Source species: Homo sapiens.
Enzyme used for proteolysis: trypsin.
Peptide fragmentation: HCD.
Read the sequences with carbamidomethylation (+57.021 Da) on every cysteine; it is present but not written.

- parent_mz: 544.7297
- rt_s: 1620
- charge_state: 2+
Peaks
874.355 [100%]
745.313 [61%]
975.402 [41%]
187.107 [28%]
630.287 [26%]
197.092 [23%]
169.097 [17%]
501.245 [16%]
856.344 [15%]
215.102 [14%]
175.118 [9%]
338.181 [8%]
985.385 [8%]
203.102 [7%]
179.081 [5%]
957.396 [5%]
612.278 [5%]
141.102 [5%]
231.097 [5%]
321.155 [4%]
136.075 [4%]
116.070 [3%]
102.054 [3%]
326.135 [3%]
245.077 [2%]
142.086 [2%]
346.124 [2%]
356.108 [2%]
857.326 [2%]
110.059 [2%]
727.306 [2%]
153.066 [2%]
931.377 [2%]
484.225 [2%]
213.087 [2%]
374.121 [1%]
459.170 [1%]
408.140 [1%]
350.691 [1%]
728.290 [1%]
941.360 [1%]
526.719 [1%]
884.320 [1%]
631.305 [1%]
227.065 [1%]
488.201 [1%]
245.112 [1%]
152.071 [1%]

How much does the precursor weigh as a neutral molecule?
A neutral mass of 1087.445 Da follows from (m/z − 1.00728) × 2.

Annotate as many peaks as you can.
175.118 y1 | 338.181 y2 | 501.245 y3 | 630.287 y4 | 745.313 y5 | 874.355 y6 | 975.402 y7 | 488.201 y7 2+ | 215.102 b2 | 459.170 b4 | 321.155 y2-NH3 | 612.278 y4-H2O | 727.306 y5-H2O | 728.290 y5-NH3 | 856.344 y6-H2O | 857.326 y6-NH3 | 957.396 y7-H2O | 197.092 b2-H2O | 326.135 b3-H2O | 187.107 a2 | 203.102 TE-CO internal | 213.087 TE-H2O internal | 227.065 ED-H2O internal | 231.097 TE internal | 245.077 ED internal | 346.124 TED internal | 356.108 EDE-H2O internal | 374.121 EDE internal | 408.140 DEY internal | 102.054 immonium E | 136.075 immonium Y

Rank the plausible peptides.
1. (ac)-ATEDEYYR, 99%

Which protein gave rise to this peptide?
Cystatin-S (CST4, P01036), residues 58 to 65 (shared; other genes: 1).

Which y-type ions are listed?
y1, y2, y3, y4, y5, y6 and y7.

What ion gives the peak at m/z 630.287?
The peak at m/z 630.287 comes from y4, that is, the last 4 residues (EYYR), charge 1+.